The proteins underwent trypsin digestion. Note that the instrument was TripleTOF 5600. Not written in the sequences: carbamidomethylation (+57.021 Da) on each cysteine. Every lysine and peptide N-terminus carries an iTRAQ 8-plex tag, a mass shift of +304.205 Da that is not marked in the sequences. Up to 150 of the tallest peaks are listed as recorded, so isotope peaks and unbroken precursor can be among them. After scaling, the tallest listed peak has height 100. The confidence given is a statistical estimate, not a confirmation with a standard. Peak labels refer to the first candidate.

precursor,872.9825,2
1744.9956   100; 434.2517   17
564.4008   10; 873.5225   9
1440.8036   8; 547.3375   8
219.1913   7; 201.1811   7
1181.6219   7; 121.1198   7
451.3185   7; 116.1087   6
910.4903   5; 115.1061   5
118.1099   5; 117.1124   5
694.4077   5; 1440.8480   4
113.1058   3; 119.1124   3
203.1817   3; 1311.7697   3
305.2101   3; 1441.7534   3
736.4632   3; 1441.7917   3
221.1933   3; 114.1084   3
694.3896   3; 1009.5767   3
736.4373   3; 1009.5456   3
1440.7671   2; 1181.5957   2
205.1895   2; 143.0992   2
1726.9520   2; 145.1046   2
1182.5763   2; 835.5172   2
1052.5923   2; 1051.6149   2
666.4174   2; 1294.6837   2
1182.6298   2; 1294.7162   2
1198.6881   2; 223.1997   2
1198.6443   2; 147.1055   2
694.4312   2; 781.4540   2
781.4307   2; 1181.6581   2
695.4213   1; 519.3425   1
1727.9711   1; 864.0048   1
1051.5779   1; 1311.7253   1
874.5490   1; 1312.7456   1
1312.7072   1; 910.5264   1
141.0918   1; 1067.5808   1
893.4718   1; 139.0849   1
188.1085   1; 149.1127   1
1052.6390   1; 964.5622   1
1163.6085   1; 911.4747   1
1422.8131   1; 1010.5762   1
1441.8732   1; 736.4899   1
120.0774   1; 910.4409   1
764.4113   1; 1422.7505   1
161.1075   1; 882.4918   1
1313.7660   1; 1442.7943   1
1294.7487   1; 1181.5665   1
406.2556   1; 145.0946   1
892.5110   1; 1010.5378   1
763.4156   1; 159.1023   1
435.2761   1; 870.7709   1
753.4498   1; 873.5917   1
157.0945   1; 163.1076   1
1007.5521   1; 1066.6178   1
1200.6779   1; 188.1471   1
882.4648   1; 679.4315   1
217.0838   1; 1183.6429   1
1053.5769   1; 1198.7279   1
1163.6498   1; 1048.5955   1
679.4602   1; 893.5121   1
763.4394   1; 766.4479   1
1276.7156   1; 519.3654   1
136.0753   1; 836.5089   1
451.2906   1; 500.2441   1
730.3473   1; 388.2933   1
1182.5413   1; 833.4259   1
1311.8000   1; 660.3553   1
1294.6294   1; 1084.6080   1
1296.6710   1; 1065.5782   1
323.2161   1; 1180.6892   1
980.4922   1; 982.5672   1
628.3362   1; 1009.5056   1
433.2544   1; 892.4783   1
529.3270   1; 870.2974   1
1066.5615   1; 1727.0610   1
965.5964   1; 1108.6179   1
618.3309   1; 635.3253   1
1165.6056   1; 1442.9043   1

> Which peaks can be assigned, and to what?
451.3185,y1 +K
564.4008,y2 +L
679.4315,y3 +D
736.4632,y4 +G
835.5172,y5 +V
964.5622,y6 +E
1051.5779,y7 +S
1198.6443,y8 +F
1311.7253,y9 +L
434.2517,b1 +E
547.3375,b2 +L
694.4077,b3 +F
781.4307,b4 +S
910.4903,b5 +E
1009.5456,b6 +V
1066.5615,b7 +G
1181.5957,b8 +D
1294.6837,b9 +L
1181.6219,y8-NH3
1294.7162,y9-NH3
529.3270,b2-H2O
763.4156,b4-H2O
892.4783,b5-H2O
406.2556,a1
519.3425,a2
666.4174,a3
864.0048,p-H2O++
1744.9956,p
305.2101,whole tag
113.1058,reporter ion
114.1084,reporter ion
115.1061,reporter ion
116.1087,reporter ion
117.1124,reporter ion
118.1099,reporter ion
119.1124,reporter ion
121.1198,reporter ion

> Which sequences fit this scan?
{"ELFSEVGDLK": "99%"}

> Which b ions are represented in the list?
b1, b2, b3, b4, b5, b6, b7, b8 and b9.

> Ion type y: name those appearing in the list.
y1, y2, y3, y4, y5, y6, y7, y8 and y9.

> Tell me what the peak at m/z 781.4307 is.
The signal at m/z 781.4307 is annotated b4: the first 4 residues (ELFS), charge 1+.

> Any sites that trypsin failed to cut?
Missed cleavages: none.